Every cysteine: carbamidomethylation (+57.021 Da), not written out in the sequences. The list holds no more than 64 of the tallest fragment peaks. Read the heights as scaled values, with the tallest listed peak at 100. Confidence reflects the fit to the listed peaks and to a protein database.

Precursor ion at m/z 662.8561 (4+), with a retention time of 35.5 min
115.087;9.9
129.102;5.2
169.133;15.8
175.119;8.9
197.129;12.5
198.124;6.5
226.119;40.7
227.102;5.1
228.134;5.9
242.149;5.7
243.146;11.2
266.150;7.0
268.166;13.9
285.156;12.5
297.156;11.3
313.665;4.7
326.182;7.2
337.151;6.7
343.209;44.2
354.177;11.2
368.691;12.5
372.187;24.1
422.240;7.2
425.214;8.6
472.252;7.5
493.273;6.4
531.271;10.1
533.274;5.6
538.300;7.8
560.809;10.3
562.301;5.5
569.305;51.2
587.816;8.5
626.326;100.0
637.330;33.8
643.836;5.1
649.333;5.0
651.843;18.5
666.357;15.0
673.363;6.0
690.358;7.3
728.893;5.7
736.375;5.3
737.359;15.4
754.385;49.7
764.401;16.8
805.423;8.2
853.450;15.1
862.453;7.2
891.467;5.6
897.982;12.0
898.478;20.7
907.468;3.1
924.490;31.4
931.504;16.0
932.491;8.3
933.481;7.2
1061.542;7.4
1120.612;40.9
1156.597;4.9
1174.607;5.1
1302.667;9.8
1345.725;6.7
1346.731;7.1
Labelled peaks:
int. PV-CO: 169.13
y1: 175.12
int. PV: 197.13
b2-NH3: 226.12
int. EP: 227.10
int. VQ: 228.13
int. QL: 242.15
b2: 243.15
int. PPA: 266.15
int. PVA: 268.17
y5^2: 285.16
int. PAQ: 297.16
y6^2: 313.67
y3-NH3: 326.18
y3: 343.21
b3-H2O: 354.18
y7-H2O^2: 368.69
b3: 372.19
int. PQPV: 422.24
int. PAQQ: 425.21
y4: 472.25
b10^2: 531.27
int. PAQQL: 538.30
y11^2: 560.81
int. PPAPAQ: 562.30
y5: 569.31
b11^2: 587.82
y6: 626.33
b6: 637.33
b12^2: 651.84
int. PAQQLQ: 666.36
y13^2: 673.36
y7-H2O: 736.38
y7-NH3: 737.36
y7: 754.39
b14^2: 764.40
b8: 805.42
y8: 853.45
b16^2: 862.45
b17^2: 897.98
b17^2 M+1: 898.48
y9-NH3: 907.47
y9: 924.49
b9: 933.48
b10: 1061.54
y11: 1120.61
b12: 1302.67
y13: 1345.73
y13 M+1: 1346.73
First choice: NKEPPAPAQQLQPQPVAVQGPEPAR with an M+1 precursor
Assignment confidence: 90%
Alternative assignments: none close
PTMs: none | Chemical formula: C116H187N35O36 | Theoretical neutral mass: 2646.3878 Da | From protein: Putative divalent cation/proton antiporter TMEM165 (TMEM165, Q9HC07) | Protein positions: 43-67 | Taxon: Homo sapiens

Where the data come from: In terms of species, the sample is from Homo sapiens. The proteins were cleaved with trypsin. Fragmentation: HCD.